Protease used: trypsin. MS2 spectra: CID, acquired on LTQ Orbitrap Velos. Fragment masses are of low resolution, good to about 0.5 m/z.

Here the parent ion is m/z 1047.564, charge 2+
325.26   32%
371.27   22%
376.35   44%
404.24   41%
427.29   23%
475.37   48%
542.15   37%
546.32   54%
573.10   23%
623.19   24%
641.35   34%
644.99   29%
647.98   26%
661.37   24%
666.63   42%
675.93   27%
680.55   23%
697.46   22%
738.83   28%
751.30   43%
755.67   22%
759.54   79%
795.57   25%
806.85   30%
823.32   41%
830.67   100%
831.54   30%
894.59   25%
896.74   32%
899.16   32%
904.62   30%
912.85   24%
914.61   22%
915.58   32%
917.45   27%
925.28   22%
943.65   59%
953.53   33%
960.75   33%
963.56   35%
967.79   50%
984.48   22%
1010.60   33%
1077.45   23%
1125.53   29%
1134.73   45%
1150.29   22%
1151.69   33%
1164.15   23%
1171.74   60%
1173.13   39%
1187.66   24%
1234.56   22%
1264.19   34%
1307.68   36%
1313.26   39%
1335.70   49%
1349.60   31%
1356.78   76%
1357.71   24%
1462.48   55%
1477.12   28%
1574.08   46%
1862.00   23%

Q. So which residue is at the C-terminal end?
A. That is lysine (K).

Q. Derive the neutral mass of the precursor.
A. With 1.00728 as the proton mass, (m/z − 1.00728) × 2 = 2093.113 Da.

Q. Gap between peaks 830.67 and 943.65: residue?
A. Gap 112.98: leucine or isoleucine (L/I), residue mass 113.08.

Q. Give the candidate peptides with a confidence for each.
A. IFDAGSFGKDLLAGGVAAAVSK
How sure: 99%

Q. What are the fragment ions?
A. 376.35 = b3; 404.24 = y4; 475.37 = y5; 546.32 = y6; 759.54 = y9; 795.57 = b8; 830.67 = y10; 831.54 = y10 M+1; 917.45 = y20++; 943.65 = y11; 1010.60 = a10; 1151.69 = b11; 1171.74 = y13; 1335.70 = b13; 1356.78 = y15; 1357.71 = y15 M+1

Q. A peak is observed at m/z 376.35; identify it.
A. The peak at m/z 376.35 is the ion b3, which here means the first 3 residues (IFD), charge 1+.